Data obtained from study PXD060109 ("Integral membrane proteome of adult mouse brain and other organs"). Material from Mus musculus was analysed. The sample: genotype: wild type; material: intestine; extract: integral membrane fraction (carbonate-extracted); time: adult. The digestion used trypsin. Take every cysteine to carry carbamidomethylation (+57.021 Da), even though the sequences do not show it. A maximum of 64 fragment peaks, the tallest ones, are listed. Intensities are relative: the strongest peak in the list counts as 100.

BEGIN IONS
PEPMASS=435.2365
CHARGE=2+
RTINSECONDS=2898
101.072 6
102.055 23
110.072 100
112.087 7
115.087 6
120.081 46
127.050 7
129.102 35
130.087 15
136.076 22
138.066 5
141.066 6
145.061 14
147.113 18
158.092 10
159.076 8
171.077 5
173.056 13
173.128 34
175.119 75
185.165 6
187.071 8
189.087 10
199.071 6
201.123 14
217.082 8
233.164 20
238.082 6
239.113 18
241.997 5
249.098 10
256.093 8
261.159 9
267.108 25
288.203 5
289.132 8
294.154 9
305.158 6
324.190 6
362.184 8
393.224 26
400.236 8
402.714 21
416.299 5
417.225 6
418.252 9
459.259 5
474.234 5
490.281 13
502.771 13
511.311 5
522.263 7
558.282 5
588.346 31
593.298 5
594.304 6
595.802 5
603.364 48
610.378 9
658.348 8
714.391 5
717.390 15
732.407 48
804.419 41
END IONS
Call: HELAIMR
ID confidence: near certain
Alternative assignments: none in contention
Modifications: none; Precursor mass error: -0.5 ppm; Matched intensity: 40%; Stretches of unproven order: A4-M6
Ion assignments: 110.07: H immonium, 175.12: y_1, 603.36: y_5, 732.41: y_6, 267.11: b_2, 102.06: E immonium, 239.11: a_2, 490.28: y_4, 158.09: y_1-NH3, 249.10: b_2-H2O, 289.13: y_2-NH3, 362.18: b_3-H2O, 112.09: R-NH3 immonium, 714.39: y_6-H2O